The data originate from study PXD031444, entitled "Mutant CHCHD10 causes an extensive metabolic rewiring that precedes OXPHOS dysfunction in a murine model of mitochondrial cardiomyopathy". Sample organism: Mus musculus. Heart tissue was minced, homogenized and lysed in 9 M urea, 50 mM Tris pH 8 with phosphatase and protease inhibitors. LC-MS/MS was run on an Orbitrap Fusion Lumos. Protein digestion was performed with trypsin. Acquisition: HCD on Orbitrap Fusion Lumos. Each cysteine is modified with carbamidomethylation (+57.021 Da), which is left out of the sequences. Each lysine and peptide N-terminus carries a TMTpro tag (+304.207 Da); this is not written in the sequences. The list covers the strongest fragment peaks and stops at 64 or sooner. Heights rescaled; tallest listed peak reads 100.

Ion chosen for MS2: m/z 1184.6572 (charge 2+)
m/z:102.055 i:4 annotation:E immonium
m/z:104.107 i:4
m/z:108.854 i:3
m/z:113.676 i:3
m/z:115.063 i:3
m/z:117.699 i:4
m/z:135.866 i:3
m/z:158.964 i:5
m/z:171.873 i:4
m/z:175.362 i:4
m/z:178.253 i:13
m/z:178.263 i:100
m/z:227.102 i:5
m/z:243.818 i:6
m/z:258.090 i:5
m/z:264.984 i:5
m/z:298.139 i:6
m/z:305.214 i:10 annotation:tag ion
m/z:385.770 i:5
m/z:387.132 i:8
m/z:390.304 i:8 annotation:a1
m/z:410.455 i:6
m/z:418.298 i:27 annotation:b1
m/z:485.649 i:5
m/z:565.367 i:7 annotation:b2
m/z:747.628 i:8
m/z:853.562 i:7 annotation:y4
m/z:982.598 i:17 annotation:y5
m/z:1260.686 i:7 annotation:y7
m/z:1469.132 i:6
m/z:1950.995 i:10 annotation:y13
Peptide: IFVEESVYDEFVKR - 0.90
Share of listed intensity explained: 31%
Bond coverage: 5 of 13
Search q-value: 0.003
Source protein: Aldehyde dehydrogenase 1A1 (Aldh1a1, P24549)
Neutral mass: 2367.300 Da
Residues the ladder does not order: V3-V7, Y8-D9, F11-R14